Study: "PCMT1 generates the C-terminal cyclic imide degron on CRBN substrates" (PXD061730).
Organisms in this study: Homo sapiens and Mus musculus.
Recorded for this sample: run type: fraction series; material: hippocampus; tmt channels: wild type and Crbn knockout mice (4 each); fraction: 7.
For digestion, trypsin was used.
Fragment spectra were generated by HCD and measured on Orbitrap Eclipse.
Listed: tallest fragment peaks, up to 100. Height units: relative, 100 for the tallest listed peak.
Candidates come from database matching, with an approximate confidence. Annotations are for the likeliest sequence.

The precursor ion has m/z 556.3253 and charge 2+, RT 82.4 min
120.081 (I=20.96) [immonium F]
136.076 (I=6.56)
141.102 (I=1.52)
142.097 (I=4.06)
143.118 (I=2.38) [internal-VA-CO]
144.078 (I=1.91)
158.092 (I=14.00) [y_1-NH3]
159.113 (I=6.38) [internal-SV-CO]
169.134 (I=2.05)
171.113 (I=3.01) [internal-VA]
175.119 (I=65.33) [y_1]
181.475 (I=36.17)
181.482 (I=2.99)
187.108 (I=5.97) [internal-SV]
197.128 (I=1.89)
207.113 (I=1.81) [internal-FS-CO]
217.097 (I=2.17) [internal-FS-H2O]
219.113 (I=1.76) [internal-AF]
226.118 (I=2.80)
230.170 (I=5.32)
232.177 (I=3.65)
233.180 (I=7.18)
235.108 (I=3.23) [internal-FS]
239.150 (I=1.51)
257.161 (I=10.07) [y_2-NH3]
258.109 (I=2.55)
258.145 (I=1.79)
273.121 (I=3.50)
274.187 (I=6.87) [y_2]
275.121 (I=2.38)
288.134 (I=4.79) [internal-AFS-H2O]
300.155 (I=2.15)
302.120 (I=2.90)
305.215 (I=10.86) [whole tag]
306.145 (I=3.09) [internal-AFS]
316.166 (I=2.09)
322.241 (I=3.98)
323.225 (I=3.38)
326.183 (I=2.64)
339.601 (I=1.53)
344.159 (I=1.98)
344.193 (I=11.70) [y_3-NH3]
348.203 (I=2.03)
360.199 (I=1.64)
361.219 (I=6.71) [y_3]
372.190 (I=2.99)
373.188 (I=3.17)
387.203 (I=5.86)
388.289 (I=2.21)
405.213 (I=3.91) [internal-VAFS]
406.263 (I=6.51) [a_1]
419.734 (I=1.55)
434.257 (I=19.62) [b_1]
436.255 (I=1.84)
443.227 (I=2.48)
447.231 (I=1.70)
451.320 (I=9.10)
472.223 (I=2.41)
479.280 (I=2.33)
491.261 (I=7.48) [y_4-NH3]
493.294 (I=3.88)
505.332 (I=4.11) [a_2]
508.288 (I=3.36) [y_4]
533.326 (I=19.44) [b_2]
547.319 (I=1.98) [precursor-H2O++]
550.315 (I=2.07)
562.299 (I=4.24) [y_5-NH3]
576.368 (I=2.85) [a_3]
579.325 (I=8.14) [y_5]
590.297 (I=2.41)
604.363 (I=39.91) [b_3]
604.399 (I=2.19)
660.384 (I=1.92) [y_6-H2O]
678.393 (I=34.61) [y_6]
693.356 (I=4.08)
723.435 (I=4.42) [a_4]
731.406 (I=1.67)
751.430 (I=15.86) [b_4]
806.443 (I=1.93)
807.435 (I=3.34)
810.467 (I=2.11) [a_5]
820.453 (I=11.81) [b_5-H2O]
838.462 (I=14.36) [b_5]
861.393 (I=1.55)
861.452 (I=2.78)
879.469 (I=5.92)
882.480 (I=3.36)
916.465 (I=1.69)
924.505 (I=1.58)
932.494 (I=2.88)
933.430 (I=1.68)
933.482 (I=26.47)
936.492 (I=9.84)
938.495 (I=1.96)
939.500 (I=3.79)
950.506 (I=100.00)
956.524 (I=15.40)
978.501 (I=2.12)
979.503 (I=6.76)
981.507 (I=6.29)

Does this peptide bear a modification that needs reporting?
Yes, it is modified: a TMTpro tag on the N-terminus.

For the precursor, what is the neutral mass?
Take the m/z, subtract 1.00728, multiply what remains by 2, and you get 1110.636 Da.

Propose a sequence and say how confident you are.
  [TMTpro]-EVAFSVR (prob. 99%)